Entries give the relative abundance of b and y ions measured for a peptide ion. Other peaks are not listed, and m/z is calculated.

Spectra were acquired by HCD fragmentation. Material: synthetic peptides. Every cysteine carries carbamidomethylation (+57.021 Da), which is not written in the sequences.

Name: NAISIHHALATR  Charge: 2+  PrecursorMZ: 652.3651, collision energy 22
175.119 152 y1
186.087 373 b2
276.167 84 y2
299.171 557 b3
347.204 172 y3
386.203 247 b4
387.206 63 b7++
403.225 160 y7++
459.767 57 y8++
460.288 182 y4
499.287 60 b5
503.283 528 y9++
531.325 379 y5
559.825 752 y10++
595.344 170 y11++
636.346 446 b6
668.384 798 y6
773.405 178 b7
805.443 999 y7
844.442 100 b8
918.527 202 y8
957.526 106 b9
1005.559 865 y9
1028.564 62 b10
1118.643 90 y10

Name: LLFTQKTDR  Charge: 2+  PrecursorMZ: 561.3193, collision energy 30
175.119 286 y1
227.175 506 b2
290.146 36 y2
324.177 31 y5++
374.244 66 b3
374.701 189 y6++
391.194 140 y3
448.235 934 y7++
475.292 43 b4
504.777 415 y8++
519.289 234 y4
647.347 259 y5
748.395 615 y6
895.463 999 y7
947.520 50 b8
1008.547 74 y8

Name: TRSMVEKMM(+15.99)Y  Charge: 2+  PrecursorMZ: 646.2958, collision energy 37
182.081 454 y1
258.156 129 b2
329.117 323 y2
345.188 106 b3
476.229 213 b4
482.241 283 b8++
555.759 96 b9++
575.297 427 b5
704.340 999 b6
832.435 816 b7

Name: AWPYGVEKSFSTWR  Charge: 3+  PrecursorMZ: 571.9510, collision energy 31
175.119 47 y1
258.124 191 b2
456.240 17 y7++
462.246 16 y3
520.762 25 y8++
549.278 72 y4
570.296 25 y9++
598.807 286 y10++
674.330 26 b6
680.338 251 y11++
696.346 62 y5
728.865 999 y12++
783.378 139 y6
911.473 67 y7
1040.516 104 y8
1139.584 13 y9
1196.606 76 y10
1359.669 22 y11

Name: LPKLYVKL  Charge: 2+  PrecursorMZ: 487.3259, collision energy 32
132.102 132 y1
211.144 108 b2
260.197 317 y2
339.239 135 b3
359.265 91 y3
382.257 109 y6++
421.779 106 b7++
430.784 999 y7++
452.323 84 b4
522.329 152 y4
615.386 121 b5
635.413 266 y5
714.455 310 b6
763.508 326 y6
842.550 37 b7
860.560 369 y7

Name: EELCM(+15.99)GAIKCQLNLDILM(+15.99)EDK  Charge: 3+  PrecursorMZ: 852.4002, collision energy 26
147.113 257 y1
259.092 429 b2
538.218 186 y4
651.302 445 y5
764.386 447 y6
818.408 713 y13++
874.950 309 y14++
879.413 999 y7
920.385 217 b8
938.979 869 y16++
992.497 578 y8
1012.497 545 y17++
1092.512 299 y18++
1106.540 856 y9
1149.054 333 y19++
1219.624 356 y10

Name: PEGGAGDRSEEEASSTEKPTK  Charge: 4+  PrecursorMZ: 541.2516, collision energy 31
147.113 435 y1
227.103 440 b2
248.160 122 y2
284.124 71 b3
345.213 443 y3
352.203 192 y6++
395.719 400 y7++
412.183 112 b5
439.235 433 y8++
473.308 232 y4
474.753 281 y9++
478.707 152 b10++
543.228 441 b11++
602.351 382 y5
603.796 125 y11++
607.750 784 b12++
643.268 483 b13++
645.968 999 y19+++
686.784 114 b14++
688.982 420 y20+++
703.398 478 y6
711.833 160 y13++
790.430 631 y7
877.463 494 y8
948.500 136 y9

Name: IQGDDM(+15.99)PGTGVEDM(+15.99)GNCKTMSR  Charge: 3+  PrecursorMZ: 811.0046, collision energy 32
175.119 92 y1
242.150 334 b2
262.151 83 y2
494.239 101 y4
550.736 113 y9++
608.249 124 y10++
672.771 134 y11++
750.816 168 y13++
801.339 103 y14++
829.850 102 y15++
830.335 120 b8
878.377 999 y16++
896.408 100 y7
953.429 179 y8
1066.921 62 y19++
1095.432 220 y20++
1215.491 71 y10
1344.534 163 y11

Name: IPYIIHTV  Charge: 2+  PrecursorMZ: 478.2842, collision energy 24
110.071 2 imm(H)
118.086 2 y1
211.144 81 b2
219.134 48 y2
356.193 25 y3
369.221 18 b6++
373.216 33 y6++
374.207 29 b3
419.745 61 b7++
421.742 999 y7++
469.277 236 y4
487.292 15 b4
582.361 53 y5
600.376 9 b5
737.434 29 b6
745.424 181 y6
842.477 193 y7

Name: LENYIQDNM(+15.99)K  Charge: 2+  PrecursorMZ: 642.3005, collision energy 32
147.113 102 y1
243.134 999 b2
294.148 154 y2
357.177 560 b3
408.191 354 y3
520.240 145 b4
521.237 88 y8++
523.218 378 y4
651.277 696 y5
764.361 716 y6
927.424 344 y7
1041.467 580 y8
1170.510 120 y9

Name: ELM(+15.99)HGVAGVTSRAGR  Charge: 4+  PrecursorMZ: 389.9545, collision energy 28
175.119 41 y1
232.140 5 y2
249.480 5 y7+++
273.659 34 y5++
292.167 19 y9+++
303.178 23 y3
324.183 300 y6++
325.189 22 y10+++
373.717 137 y7++
389.883 154 y12+++
390.169 17 b3
402.228 999 y8++
437.746 851 y9++
438.895 108 y13+++
476.589 19 y14+++
487.281 32 y10++
515.791 141 y11++
546.311 6 y5
584.321 17 y12++
647.358 13 y6
663.335 5 b13++

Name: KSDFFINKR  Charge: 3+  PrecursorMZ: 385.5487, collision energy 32
175.119 440 y1
209.132 26 y3++
216.134 24 b2
265.674 45 y4++
303.214 195 y2
313.153 37 b5++
331.161 77 b3
339.208 118 y5++
412.742 160 y6++
417.257 999 y3
470.256 46 y7++
478.230 151 b4
513.772 95 y8++
530.341 746 y4
625.298 83 b5
677.409 397 y5
824.478 130 y6
939.505 17 y7

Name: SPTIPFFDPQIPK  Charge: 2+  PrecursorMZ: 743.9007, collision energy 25
147.113 5 y1
185.092 44 b2
244.166 161 y2
286.140 304 b3
357.250 13 y3
399.224 331 b4
485.308 2 y4
496.277 9 b5
544.792 202 y9++
582.361 224 y5
601.334 33 y10++
643.345 13 b6
651.858 1 y11++
697.388 21 y6
700.385 14 y12++
790.413 6 b7
844.456 29 y7
905.440 31 b8
991.525 27 y8
1088.578 999 y9
1130.552 8 b10
1201.662 18 y10
1243.636 35 b11
1302.709 21 y11

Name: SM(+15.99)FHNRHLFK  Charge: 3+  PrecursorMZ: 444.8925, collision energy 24
147.113 244 y1
235.075 79 b2
294.181 67 y2
407.738 101 y6++
463.706 88 b7++
476.267 188 y7++
520.248 133 b8++
549.801 999 y8++
593.782 216 b9++
623.319 122 y9++